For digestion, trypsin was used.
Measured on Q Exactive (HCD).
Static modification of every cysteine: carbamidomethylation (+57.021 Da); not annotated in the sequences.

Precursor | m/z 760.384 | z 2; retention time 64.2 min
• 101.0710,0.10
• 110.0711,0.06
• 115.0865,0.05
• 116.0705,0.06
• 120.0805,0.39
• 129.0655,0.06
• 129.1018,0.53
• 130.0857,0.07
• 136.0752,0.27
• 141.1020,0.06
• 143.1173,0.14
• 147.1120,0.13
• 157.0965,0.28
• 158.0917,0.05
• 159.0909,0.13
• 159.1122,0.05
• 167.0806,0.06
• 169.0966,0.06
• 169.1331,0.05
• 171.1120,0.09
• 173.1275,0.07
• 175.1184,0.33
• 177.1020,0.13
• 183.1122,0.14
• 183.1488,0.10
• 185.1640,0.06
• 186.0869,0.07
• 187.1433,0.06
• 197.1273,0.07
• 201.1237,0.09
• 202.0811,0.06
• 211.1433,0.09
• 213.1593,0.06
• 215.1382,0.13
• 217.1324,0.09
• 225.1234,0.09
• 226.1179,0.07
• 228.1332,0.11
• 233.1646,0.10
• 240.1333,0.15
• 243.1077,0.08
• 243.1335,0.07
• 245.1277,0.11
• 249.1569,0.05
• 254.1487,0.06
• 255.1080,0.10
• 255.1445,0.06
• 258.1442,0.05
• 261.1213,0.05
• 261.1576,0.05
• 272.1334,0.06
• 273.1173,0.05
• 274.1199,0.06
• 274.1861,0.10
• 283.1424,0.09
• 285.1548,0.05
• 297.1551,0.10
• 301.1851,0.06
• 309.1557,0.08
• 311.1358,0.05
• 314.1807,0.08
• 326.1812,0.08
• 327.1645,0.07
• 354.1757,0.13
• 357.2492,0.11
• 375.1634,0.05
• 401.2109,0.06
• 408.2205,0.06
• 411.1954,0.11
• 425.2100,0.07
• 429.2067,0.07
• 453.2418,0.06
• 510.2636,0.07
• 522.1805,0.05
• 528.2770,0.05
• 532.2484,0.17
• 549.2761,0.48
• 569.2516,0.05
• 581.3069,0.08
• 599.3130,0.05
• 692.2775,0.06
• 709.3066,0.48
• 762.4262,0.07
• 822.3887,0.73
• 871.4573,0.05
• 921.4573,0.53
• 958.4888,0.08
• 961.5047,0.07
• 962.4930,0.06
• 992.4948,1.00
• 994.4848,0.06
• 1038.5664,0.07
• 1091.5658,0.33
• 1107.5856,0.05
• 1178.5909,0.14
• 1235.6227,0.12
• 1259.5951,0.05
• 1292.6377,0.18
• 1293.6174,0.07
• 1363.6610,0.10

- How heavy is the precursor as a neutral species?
  Mass (neutral) 1518.753 Da, computed as (m/z − 1.00728) × 2.

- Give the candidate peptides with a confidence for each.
  GVAGGSVAVLCPYNR, 99%

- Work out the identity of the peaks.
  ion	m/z
internal AG-28	101.0710
internal AG	129.0655
a2	129.1018
Imm-Y	136.0752
internal VA-28	143.1173
b2	157.0965
y1-17	158.0917
internal VA	171.1120
y1	175.1184
internal VL-28	185.1640
internal AGG	186.0869
internal GGS	202.0811
internal VL	213.1593
b3	228.1332
internal SVA-18	240.1333
internal SVA	258.1442
internal PY	261.1213
y2-17	272.1334
internal AGGS	273.1173
internal LC	274.1199
b4	285.1548
internal PYN	375.1634
a6	401.2109
b6-18	411.1954
b6	429.2067
b7-18	510.2636
b7	528.2770
y4-17	532.2484
y4	549.2761
b8-18	581.3069
b8	599.3130
y5-17	692.2775
y5	709.3066
y6	822.3887
y7	921.4573
y8	992.4948
y9	1091.5658
y10	1178.5909
y11	1235.6227
y12	1292.6377

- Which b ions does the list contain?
  b2, b3, b4, b6, b7 and b8.

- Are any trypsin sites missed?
  Zero.